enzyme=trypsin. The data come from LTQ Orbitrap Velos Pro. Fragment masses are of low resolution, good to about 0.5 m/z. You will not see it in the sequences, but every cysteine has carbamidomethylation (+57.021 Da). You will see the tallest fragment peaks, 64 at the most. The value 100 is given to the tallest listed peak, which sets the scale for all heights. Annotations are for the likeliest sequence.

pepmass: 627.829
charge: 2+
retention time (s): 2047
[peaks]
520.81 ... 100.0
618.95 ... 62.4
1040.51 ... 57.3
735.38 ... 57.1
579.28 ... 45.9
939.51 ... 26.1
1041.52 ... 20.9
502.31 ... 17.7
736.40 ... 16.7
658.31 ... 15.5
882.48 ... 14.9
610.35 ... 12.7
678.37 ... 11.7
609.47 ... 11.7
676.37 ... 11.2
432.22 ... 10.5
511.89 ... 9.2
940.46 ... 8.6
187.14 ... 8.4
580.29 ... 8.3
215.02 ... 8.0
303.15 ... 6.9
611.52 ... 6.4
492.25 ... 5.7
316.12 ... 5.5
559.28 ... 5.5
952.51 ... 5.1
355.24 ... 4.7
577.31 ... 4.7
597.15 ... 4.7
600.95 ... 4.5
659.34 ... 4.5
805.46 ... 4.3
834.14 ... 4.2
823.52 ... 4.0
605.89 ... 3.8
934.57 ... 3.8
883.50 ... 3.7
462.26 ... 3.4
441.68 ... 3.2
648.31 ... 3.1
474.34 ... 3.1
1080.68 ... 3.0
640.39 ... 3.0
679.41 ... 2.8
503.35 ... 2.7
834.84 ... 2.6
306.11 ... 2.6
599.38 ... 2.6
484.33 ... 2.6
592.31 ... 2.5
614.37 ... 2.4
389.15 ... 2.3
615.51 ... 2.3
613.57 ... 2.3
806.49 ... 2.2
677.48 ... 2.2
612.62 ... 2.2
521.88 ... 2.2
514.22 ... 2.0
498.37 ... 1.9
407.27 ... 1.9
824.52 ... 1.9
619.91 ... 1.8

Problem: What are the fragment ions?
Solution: a2 at 187.14; b2 at 215.02; y2 at 303.15; b3 at 316.12; b4-H2O at 355.24; y3 at 432.22; y7++ at 441.68; a5 at 492.25; b5-H2O at 502.31; b5-H2O isotope at 503.35; y9-H2O++ at 511.89; y9++ at 520.81; b6-H2O at 559.28; b6 at 577.31; y4 at 579.28; y4 isotope at 580.29; precursor-H2O++ at 618.95; b7-H2O at 658.31; b7-H2O isotope at 659.34; b7 at 676.37; b7 isotope at 677.48; y5 at 678.37; y5 isotope at 679.41; y6 at 735.38; y6 isotope at 736.40; b8-H2O at 805.46; b8-H2O isotope at 806.49; b8 at 823.52; b8 isotope at 824.52; y7 at 882.48; y7 isotope at 883.50; b9-H2O at 934.57; y8 at 939.51; y8 isotope at 940.46; b9 at 952.51; y9 at 1040.51; y9 isotope at 1041.52; b10 at 1080.68

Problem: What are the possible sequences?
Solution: TITGFGVFEQR
How sure: confident
Close rivals: -

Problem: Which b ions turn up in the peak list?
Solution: b2, b3, b6, b7, b8, b9 and b10.